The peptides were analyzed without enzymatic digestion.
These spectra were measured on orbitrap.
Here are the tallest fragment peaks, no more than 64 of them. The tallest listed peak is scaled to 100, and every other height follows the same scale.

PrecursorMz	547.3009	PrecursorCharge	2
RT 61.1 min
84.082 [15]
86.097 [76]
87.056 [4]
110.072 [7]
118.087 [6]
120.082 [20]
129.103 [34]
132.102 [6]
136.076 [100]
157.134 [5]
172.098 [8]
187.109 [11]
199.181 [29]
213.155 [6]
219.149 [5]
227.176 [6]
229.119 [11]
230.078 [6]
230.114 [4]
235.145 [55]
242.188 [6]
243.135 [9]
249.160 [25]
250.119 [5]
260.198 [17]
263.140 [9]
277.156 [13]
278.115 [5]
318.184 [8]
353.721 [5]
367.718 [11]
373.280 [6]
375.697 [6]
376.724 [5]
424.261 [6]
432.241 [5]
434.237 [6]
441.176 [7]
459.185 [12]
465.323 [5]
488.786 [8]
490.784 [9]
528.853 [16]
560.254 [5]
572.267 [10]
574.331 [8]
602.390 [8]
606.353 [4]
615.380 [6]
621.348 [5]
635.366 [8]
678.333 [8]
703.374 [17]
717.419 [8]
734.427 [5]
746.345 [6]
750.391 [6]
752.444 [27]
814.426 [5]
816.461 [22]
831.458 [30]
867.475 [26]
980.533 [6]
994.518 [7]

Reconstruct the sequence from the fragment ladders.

The 2+ precursor at m/z 547.3009 corresponds to a neutral mass of 1092.587 Da.

The y-ion series, read from the C-terminus, with a start of 19.018 (water plus a proton):
y1 132.102: +113.084 = L/I
y2 260.198: +128.096 = K
y3 373.280: +113.082 = L/I
y5 602.390: +229.110 = possibly Q + T
y6 717.419: +115.029 = D
y7 831.458: +114.039 = N
y8 994.518: +163.060 = Y
Taking the last y ion from MH+ leaves 99.08 = V

Reading, N- to C-terminus: VYND[gap 229.110]LKL (unresolved stretches are given as masses). Mass does not tell L from I, so L stands for either.

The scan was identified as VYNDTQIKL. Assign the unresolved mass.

TQ weighs 229.106, for the gap of 229.110.
The whole peptide comes to 1092.582 Da, against 1092.587 measured.

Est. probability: 99%
Explained peaks:
132.10: y1
260.20: y2
373.28: y3
602.39: y5
717.42: y6
831.46: y7
994.52: y8
263.14: b2
242.19: y2-18
814.43: y7-17
235.15: a2
459.19: internal NDTQ
84.08: imm K-17
86.10: imm L/I
87.06: imm N
136.08: imm Y